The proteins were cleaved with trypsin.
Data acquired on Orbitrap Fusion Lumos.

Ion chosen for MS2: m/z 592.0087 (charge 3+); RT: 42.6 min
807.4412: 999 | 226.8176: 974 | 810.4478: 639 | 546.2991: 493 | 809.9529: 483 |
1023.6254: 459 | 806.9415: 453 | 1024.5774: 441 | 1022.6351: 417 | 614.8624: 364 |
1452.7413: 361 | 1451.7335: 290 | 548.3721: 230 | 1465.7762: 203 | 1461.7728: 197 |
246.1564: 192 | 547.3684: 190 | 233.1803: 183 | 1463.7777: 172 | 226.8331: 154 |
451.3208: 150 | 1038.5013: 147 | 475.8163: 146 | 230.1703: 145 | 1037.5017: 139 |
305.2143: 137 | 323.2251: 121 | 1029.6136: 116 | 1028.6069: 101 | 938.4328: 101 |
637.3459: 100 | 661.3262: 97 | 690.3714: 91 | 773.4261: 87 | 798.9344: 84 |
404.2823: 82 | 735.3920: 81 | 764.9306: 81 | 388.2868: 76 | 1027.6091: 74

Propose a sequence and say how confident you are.
[TMTpro]-K[TMTpro]VNYN[Deamidated]VSNAR
Confidence in the match: high, 99%

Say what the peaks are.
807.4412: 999 ? | 226.8176: 974 ? | 810.4478: 639 ? | 546.2991: 493 y(5) | 809.9529: 483 ? |
1023.6254: 459 ? | 806.9415: 453 ? | 1024.5774: 441 ? | 1022.6351: 417 ? | 614.8624: 364 b(5)^2 |
1452.7413: 361 ? | 1451.7335: 290 ? | 548.3721: 230 ? | 1465.7762: 203 ? | 1461.7728: 197 ? |
246.1564: 192 y(2) | 547.3684: 190 ? | 233.1803: 183 ? | 1463.7777: 172 ? | 226.8331: 154 ? |
451.3208: 150 ? | 1038.5013: 147 y(9) M+1 | 475.8163: 146 b(3)^2 | 230.1703: 145 ? | 1037.5017: 139 y(9) |
305.2143: 137 intact tag | 323.2251: 121 ? | 1029.6136: 116 ? | 1028.6069: 101 ? | 938.4328: 101 y(8) |
637.3459: 100 ? | 661.3262: 97 y(6) | 690.3714: 91 ? | 773.4261: 87 ? | 798.9344: 84 ? |
404.2823: 82 ? | 735.3920: 81 ? | 764.9306: 81 b(8)^2 | 388.2868: 76 ? | 1027.6091: 74 ?